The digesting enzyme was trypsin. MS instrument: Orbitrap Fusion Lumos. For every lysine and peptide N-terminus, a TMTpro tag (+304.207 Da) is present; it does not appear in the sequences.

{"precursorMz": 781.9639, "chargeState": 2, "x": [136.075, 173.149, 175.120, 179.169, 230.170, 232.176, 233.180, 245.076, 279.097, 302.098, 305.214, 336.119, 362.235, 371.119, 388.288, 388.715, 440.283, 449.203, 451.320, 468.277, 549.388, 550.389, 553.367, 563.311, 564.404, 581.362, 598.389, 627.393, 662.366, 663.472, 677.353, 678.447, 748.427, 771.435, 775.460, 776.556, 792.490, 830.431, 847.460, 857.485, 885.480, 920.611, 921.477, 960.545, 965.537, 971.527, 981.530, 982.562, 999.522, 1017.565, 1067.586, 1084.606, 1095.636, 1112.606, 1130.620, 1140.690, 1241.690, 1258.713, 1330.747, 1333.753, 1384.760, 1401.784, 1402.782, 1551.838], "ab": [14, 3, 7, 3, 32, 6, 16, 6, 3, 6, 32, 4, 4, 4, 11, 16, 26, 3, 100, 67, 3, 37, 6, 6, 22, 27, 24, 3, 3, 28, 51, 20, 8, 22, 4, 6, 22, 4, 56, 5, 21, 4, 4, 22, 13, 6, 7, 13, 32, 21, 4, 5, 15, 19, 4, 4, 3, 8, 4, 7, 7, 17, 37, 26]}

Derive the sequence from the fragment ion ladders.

Precursor m/z = 781.9639, charge = 2+, neutral mass = 1561.913 Da.

y ladder, read from the C-terminal end, beginning with water plus a proton (19.018):
y1 451.320: +432.302 = K(+304.21)
y2 564.404: +113.084 = L/I
y3 678.447: +114.043 = N
y4 792.490: +114.043 = N
y5 982.562: +190.072 = W(+3.99)
Delta mass, final y ion to intact peptide (MH+): 580.36 = a gap consistent with L/I + Y, after taking off the terminal +304.21

b series, N-terminal residue first, counted from a proton (1.007):
b1 468.277: +467.270 = Y with the terminal +304.21
b2 581.362: +113.085 = L/I
b3 771.435: +190.073 = W(+3.99)
b4 885.480: +114.045 = N
b5 999.522: +114.042 = N
b6 1112.606: +113.084 = L/I
Step from the last b ion to MH+ less water: 432.30 = K(+304.21)

YLW(+3.99)NNIK, calculated mass 1561.911 Da, is the peptide that was matched. Note that the steps do not separate L from I.

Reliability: high
Identified fragments: 136.075 imm Y | 305.214 tag ion | 440.283 a1 | 451.320 y1 | 468.277 b1 | 553.367 a2 | 564.404 y2 | 581.362 b2 | 678.447 y3 | 771.435 b3 | 775.460 y4-NH3 | 792.490 y4 | 857.485 a4 | 885.480 b4 | 965.537 y5-NH3 | 971.527 a5 | 982.562 y5 | 999.522 b5 | 1084.606 a6 | 1112.606 b6